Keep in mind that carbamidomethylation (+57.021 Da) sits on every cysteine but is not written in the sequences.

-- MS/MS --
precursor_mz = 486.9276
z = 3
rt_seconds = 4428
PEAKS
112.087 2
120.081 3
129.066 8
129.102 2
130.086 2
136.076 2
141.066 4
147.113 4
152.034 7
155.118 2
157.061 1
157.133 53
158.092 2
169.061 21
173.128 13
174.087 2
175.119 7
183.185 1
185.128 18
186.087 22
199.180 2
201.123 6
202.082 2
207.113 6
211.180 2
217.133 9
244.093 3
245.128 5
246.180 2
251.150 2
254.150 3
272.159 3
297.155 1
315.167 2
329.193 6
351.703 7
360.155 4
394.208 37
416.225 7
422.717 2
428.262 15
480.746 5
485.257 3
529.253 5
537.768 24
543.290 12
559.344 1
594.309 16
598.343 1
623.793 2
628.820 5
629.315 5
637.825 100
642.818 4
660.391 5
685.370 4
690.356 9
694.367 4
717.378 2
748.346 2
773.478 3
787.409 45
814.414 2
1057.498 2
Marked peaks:
- y1, 175.119
- y6++, 351.703
- y7++, 416.225
- y8++, 480.746
- y9++, 537.768
- y10++, 594.309
- y11++, 637.825
- y12++, 694.367
- b2, 185.128
- b3, 272.159
- y1-NH3, 158.092
- y4-NH3, 485.257
- y5-NH3, 598.343
- y6-NH3, 685.370
- y7-NH3, 814.414
- y9-NH3, 1057.498
- y9-NH3++, 529.253
- y11-H2O++, 628.820
- y11-NH3++, 629.315
- b3-H2O, 254.150
- a2, 157.133
- internal-LS-CO, 173.128
- internal-LS, 201.123
- internal-NE, 244.093
- internal-SLN-H2O, 297.155
- internal-SLN, 315.167
- immonium R-NH3, 112.087
Rank 1: ALSLNEESLGNRR
ID confidence: 99%
Competing matches: -
Modifications: none
Calculated mass: 1457.7587 Da
Precursor mass error: +1.6 ppm
Matched intensity: 54%
Bond coverage: 8 of 12
Source protein: Eukaryotic translation initiation factor 4B (EIF4B, P23588)
Organism: Homo sapiens

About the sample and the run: The biological source of the sample is Homo sapiens. The sample: material: colorectal tissue, microdissected cells (FFPE); clinical group: normal mucosa. The fragmentation method was HCD.